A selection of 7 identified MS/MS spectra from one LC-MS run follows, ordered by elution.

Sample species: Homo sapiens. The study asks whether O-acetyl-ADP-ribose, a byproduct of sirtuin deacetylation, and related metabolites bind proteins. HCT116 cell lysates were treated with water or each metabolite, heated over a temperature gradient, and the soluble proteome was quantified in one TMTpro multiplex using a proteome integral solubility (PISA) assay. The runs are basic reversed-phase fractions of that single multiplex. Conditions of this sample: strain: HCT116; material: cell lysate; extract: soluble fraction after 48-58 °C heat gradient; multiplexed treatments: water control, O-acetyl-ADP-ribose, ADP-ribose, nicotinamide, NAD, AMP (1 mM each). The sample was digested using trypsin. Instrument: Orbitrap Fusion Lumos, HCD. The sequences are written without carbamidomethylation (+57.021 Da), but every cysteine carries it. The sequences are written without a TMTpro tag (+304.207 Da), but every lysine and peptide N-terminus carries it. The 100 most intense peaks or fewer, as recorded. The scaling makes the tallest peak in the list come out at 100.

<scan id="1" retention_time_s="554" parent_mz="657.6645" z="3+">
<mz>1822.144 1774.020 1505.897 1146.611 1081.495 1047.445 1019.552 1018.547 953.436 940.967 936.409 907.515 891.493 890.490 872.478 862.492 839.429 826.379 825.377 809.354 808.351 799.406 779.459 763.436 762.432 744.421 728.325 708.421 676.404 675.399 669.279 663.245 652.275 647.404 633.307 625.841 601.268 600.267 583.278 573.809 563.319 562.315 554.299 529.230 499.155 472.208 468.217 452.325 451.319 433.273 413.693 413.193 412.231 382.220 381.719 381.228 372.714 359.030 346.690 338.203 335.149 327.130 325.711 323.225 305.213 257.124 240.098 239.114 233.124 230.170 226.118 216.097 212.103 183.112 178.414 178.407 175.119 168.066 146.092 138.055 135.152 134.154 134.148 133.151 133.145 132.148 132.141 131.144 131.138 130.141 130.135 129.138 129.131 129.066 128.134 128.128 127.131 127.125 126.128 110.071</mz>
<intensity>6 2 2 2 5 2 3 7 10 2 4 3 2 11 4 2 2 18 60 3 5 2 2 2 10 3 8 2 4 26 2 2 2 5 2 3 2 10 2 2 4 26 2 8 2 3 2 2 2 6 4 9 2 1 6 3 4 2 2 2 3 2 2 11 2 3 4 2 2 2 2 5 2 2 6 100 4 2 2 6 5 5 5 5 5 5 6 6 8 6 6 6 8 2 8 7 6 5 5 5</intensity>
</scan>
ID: QELSQQQPQAGHCR [99%]
Annotation:
175.12,y(1)
335.15,y(2)
472.21,y(3)
529.23,y(4)
600.27,y(5)
728.33,y(6)
825.38,y(7)
413.19,y(7)(2+)
953.44,y(8)
1081.50,y(9)
433.27,b(1)
562.32,b(2)
675.40,b(3)
762.43,b(4)
890.49,b(5)
1018.55,b(6)
1146.61,b(7)
808.35,y(7)-17
936.41,y(8)-17
744.42,b(4)-18
872.48,b(5)-18
647.40,a(3)
862.49,a(5)
129.07,internal AG
216.10,internal SQ
226.12,internal QP
257.12,internal QQ
110.07,Imm-H
305.21,tag ion
126.13,tag reporter
127.13,tag reporter
127.13,tag reporter
128.13,tag reporter
128.13,tag reporter
129.13,tag reporter
129.14,tag reporter
130.14,tag reporter
130.14,tag reporter
131.14,tag reporter
131.14,tag reporter
132.14,tag reporter
132.15,tag reporter
133.15,tag reporter
133.15,tag reporter
134.15,tag reporter
134.15,tag reporter
135.15,tag reporter
413.69,y(7)(2+) iso1
563.32,b(2) iso1
601.27,y(5) iso1
676.40,b(3) iso1
763.44,b(4) iso1
809.35,y(7)-17 iso1
826.38,y(7) iso1
891.49,b(5) iso1
1019.55,b(6) iso1

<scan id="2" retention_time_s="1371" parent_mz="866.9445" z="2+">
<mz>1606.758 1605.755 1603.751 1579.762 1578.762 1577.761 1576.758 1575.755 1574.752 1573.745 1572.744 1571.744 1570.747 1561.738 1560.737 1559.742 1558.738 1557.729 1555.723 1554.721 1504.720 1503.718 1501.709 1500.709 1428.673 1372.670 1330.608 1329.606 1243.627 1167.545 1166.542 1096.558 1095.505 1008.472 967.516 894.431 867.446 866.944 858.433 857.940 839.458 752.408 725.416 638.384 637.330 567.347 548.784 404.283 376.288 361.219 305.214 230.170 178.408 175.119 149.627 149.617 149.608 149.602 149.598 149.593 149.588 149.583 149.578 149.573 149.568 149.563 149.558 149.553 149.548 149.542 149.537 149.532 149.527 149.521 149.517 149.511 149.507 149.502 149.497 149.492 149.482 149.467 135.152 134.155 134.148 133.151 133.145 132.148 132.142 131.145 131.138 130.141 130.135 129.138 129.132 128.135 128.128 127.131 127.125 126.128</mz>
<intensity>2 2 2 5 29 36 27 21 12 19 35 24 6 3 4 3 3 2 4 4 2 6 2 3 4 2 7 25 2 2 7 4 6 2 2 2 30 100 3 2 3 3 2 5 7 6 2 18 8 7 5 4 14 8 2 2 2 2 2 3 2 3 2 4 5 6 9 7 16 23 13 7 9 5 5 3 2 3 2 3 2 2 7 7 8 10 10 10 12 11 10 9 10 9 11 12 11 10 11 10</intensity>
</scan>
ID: VYASNQEFESVR [99%]
Annotation:
175.12,y(1)
361.22,y(3)
637.33,y(5)
894.43,y(7)
1008.47,y(8)
1095.51,y(9)
1166.54,y(10)
1329.61,y(11)
404.28,b(1)
567.35,b(2)
638.38,b(3)
725.42,b(4)
839.46,b(5)
967.52,b(6)
1096.56,b(7)
1243.63,b(8)
1372.67,b(9)
376.29,a(1)
857.94,precursor-18(2+)
858.43,precursor-17(2+)
866.94,precursor(2+)
305.21,tag ion
126.13,tag reporter
127.13,tag reporter
127.13,tag reporter
128.13,tag reporter
128.14,tag reporter
129.13,tag reporter
129.14,tag reporter
130.14,tag reporter
130.14,tag reporter
131.14,tag reporter
131.15,tag reporter
132.14,tag reporter
132.15,tag reporter
133.15,tag reporter
133.15,tag reporter
134.15,tag reporter
134.16,tag reporter
135.15,tag reporter
867.45,precursor(2+) iso1
1167.55,y(10) iso1
1330.61,y(11) iso1

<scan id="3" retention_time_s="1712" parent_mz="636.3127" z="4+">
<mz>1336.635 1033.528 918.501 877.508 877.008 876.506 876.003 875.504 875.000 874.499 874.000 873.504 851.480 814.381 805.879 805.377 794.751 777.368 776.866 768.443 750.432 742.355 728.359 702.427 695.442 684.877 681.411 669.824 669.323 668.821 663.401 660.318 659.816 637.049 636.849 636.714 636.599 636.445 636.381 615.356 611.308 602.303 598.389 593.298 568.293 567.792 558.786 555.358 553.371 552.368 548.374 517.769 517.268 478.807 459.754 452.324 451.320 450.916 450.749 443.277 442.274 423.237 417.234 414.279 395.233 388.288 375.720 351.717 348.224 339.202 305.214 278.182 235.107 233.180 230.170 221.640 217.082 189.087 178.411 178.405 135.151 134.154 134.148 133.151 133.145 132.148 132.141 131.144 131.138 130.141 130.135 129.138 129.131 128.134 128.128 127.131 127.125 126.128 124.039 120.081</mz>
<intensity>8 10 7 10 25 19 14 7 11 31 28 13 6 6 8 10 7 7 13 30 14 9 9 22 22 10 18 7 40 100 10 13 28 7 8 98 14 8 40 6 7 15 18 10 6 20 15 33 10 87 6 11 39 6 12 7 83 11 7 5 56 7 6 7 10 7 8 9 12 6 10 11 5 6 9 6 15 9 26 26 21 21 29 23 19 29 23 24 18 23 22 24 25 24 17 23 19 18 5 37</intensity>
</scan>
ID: HIFSEDTSDFSGM(+15.99)SETK [99%]
Annotation:
451.32,y(1)
552.37,y(2)
681.41,y(3)
768.44,y(4)
442.27,b(1)
221.64,b(1)(2+)
555.36,b(2)
278.18,b(2)(2+)
702.43,b(3)
351.72,b(3)(2+)
395.23,b(4)(2+)
918.50,b(5)
459.75,b(5)(2+)
1033.53,b(6)
517.27,b(6)(2+)
567.79,b(7)(2+)
611.31,b(8)(2+)
1336.64,b(9)
668.82,b(9)(2+)
742.36,b(10)(2+)
814.38,b(12)(2+)
663.40,y(3)-18
750.43,y(4)-18
375.72,y(4)-18(2+)
851.48,y(5)-64
450.75,b(5)-18(2+)
558.79,b(7)-18(2+)
602.30,b(8)-18(2+)
659.82,b(9)-18(2+)
776.87,b(11)-18(2+)
805.38,b(12)-18(2+)
414.28,a(1)
189.09,internal TS
217.08,internal SE
235.11,internal FS
120.08,Imm-F
305.21,tag ion
126.13,tag reporter
127.13,tag reporter
127.13,tag reporter
128.13,tag reporter
128.13,tag reporter
129.13,tag reporter
129.14,tag reporter
130.14,tag reporter
130.14,tag reporter
131.14,tag reporter
131.14,tag reporter
132.14,tag reporter
132.15,tag reporter
133.15,tag reporter
133.15,tag reporter
134.15,tag reporter
134.15,tag reporter
135.15,tag reporter
443.28,b(1) iso1
452.32,y(1) iso1
517.77,b(6)(2+) iso1
553.37,y(2) iso1
568.29,b(7)(2+) iso1
660.32,b(9)-18(2+) iso1
669.32,b(9)(2+) iso1
669.82,b(9)(2+) iso2
777.37,b(11)-18(2+) iso1
805.88,b(12)-18(2+) iso1

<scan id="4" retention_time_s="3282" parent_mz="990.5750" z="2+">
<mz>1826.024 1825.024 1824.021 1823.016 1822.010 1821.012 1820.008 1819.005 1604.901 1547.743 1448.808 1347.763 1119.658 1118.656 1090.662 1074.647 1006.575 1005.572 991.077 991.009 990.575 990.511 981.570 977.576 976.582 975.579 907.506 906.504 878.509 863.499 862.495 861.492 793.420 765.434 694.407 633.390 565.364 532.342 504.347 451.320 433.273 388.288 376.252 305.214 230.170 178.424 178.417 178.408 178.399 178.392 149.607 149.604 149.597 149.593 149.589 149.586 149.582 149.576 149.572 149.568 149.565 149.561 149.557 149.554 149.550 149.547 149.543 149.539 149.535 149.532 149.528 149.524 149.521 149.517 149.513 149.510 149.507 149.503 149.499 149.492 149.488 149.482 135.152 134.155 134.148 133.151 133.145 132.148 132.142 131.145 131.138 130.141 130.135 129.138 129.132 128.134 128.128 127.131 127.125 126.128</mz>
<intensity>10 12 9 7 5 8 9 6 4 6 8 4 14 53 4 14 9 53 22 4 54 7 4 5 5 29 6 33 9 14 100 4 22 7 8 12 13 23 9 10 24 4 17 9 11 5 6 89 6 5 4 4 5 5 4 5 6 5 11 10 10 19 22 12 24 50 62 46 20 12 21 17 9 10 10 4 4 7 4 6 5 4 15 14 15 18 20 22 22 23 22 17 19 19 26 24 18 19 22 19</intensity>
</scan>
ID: AGVTCIVLPAENK [99%]
Annotation:
451.32,y(1)
565.36,y(2)
694.41,y(3)
862.50,y(5)
975.58,y(6)
1074.65,y(7)
1347.76,y(9)
1448.81,y(10)
1604.90,y(12)
376.25,b(1)
433.27,b(2)
532.34,b(3)
633.39,b(4)
793.42,b(5)
906.50,b(6)
1005.57,b(7)
1118.66,b(8)
504.35,a(3)
878.51,a(6)
977.58,a(7)
1090.66,a(8)
981.57,precursor-18(2+)
990.58,precursor(2+)
305.21,tag ion
126.13,tag reporter
127.13,tag reporter
127.13,tag reporter
128.13,tag reporter
128.13,tag reporter
129.13,tag reporter
129.14,tag reporter
130.14,tag reporter
130.14,tag reporter
131.14,tag reporter
131.15,tag reporter
132.14,tag reporter
132.15,tag reporter
133.15,tag reporter
133.15,tag reporter
134.15,tag reporter
134.16,tag reporter
135.15,tag reporter
863.50,y(5) iso1
907.51,b(6) iso1
976.58,y(6) iso1
991.08,precursor(2+) iso1
1006.58,b(7) iso1
1119.66,b(8) iso1

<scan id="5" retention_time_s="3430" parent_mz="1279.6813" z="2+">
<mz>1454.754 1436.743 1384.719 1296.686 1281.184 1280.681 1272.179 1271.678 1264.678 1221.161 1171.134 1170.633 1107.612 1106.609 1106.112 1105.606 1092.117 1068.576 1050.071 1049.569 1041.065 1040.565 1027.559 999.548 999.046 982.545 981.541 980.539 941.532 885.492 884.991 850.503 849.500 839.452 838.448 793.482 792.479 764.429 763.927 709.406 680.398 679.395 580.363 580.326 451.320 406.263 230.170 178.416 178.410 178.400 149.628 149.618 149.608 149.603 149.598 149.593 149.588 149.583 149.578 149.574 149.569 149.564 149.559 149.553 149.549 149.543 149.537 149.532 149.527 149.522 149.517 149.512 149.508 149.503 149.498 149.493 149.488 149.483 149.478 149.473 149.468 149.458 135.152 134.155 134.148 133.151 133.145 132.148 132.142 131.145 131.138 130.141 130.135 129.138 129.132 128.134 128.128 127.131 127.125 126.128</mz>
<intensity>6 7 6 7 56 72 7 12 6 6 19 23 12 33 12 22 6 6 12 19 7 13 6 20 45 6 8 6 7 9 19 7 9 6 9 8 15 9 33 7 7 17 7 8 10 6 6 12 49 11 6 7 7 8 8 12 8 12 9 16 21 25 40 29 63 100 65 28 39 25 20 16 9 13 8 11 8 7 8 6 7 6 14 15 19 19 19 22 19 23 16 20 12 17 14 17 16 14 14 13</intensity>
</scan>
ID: TSSVLGMSVESAPAVEEEK [90%]
Annotation:
451.32,y(1)
580.36,y(2)
709.41,y(3)
838.45,y(4)
1105.61,y(7)
406.26,b(1)
580.33,b(3)
679.40,b(4)
792.48,b(5)
849.50,b(6)
980.54,b(7)
1049.57,b(8)-18
126.13,tag reporter
127.13,tag reporter
127.13,tag reporter
128.13,tag reporter
128.13,tag reporter
129.13,tag reporter
129.14,tag reporter
130.14,tag reporter
130.14,tag reporter
131.14,tag reporter
131.15,tag reporter
132.14,tag reporter
132.15,tag reporter
133.15,tag reporter
133.15,tag reporter
134.15,tag reporter
134.16,tag reporter
135.15,tag reporter
680.40,b(4) iso1
793.48,b(5) iso1
839.45,y(4) iso1
850.50,b(6) iso1

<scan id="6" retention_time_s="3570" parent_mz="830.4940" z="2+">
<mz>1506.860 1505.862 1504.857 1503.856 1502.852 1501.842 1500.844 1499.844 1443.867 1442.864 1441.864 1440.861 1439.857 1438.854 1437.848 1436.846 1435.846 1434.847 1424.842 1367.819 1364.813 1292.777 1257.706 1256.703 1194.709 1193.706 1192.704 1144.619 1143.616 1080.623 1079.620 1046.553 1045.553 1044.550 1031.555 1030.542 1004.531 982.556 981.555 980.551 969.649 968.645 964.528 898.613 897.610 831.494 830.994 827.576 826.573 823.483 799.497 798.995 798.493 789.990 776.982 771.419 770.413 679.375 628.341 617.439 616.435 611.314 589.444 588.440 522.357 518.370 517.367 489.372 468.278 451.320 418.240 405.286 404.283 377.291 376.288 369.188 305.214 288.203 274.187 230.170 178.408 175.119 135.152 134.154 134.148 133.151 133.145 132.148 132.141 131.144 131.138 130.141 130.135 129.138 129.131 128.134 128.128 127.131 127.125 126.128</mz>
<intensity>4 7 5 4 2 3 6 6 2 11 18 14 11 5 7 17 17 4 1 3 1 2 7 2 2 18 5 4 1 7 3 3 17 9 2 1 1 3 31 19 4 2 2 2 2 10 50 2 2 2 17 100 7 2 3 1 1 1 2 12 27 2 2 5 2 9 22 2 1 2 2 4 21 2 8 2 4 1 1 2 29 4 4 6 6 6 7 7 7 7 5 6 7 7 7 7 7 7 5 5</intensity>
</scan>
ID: VLVPLAAPSM(+15.99)SVR [99%]
Annotation:
175.12,y(1)
274.19,y(2)
1044.55,y(10)
1143.62,y(11)
1256.70,y(12)
404.28,b(1)
517.37,b(2)
616.44,b(3)
826.57,b(5)
897.61,b(6)
968.65,b(7)
628.34,y(6)-64
770.41,y(8)-64
980.55,y(10)-64
1079.62,y(11)-64
1192.70,y(12)-64
376.29,a(1)
489.37,a(2)
588.44,a(3)
798.49,precursor-64(2+)
305.21,tag ion
126.13,tag reporter
127.13,tag reporter
127.13,tag reporter
128.13,tag reporter
128.13,tag reporter
129.13,tag reporter
129.14,tag reporter
130.14,tag reporter
130.14,tag reporter
131.14,tag reporter
131.14,tag reporter
132.14,tag reporter
132.15,tag reporter
133.15,tag reporter
133.15,tag reporter
134.15,tag reporter
134.15,tag reporter
135.15,tag reporter
377.29,a(1) iso1
405.29,b(1) iso1
518.37,b(2) iso1
589.44,a(3) iso1
617.44,b(3) iso1
898.61,b(6) iso1

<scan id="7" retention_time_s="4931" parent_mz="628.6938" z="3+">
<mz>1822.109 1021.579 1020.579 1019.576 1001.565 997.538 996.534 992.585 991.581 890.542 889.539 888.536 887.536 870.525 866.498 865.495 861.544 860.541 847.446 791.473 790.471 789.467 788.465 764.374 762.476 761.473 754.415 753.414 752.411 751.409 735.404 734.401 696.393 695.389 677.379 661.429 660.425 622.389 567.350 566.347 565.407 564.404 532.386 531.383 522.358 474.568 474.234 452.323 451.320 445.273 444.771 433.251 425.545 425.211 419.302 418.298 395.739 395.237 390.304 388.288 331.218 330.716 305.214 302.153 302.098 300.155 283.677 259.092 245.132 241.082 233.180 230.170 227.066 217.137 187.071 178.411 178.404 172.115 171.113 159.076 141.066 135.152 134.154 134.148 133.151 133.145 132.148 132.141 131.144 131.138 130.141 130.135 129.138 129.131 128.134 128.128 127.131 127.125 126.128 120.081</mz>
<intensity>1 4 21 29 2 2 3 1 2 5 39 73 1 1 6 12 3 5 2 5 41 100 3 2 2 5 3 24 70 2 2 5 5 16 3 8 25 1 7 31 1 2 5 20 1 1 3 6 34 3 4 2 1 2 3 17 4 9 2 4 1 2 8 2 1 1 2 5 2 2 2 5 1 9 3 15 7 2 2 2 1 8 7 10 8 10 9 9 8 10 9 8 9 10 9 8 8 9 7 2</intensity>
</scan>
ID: LIEEVMIGEDK [99%]
Annotation:
451.32,y(1)
566.35,y(2)
283.68,y(2)(2+)
695.39,y(3)
752.41,y(4)
865.50,y(5)
433.25,y(5)(2+)
996.53,y(6)
418.30,b(1)
531.38,b(2)
660.43,b(3)
789.47,b(4)
888.54,b(5)
1019.58,b(6)
677.38,y(3)-18
734.40,y(4)-18
870.53,b(5)-18
1001.57,b(6)-18
390.30,a(1)
761.47,a(4)
860.54,a(5)
991.58,a(6)
159.08,internal GE-28
171.11,internal IG
187.07,internal GE
217.14,internal MI-28
241.08,internal EE-18
245.13,internal MI
259.09,internal EE
300.16,internal IGE
302.10,internal GED
302.15,internal MIG
305.21,tag ion
126.13,tag reporter
127.13,tag reporter
127.13,tag reporter
128.13,tag reporter
128.13,tag reporter
129.13,tag reporter
129.14,tag reporter
130.14,tag reporter
130.14,tag reporter
131.14,tag reporter
131.14,tag reporter
132.14,tag reporter
132.15,tag reporter
133.15,tag reporter
133.15,tag reporter
134.15,tag reporter
134.15,tag reporter
135.15,tag reporter
419.30,b(1) iso1
452.32,y(1) iso1
532.39,b(2) iso1
567.35,y(2) iso1
661.43,b(3) iso1
696.39,y(3) iso1
735.40,y(4)-18 iso1
753.41,y(4) iso1
754.42,y(4) iso2
762.48,a(4) iso1
790.47,b(4) iso1
791.47,b(4) iso2
861.54,a(5) iso1
866.50,y(5) iso1
889.54,b(5) iso1
890.54,b(5) iso2
992.59,a(6) iso1
997.54,y(6) iso1
1020.58,b(6) iso1
1021.58,b(6) iso2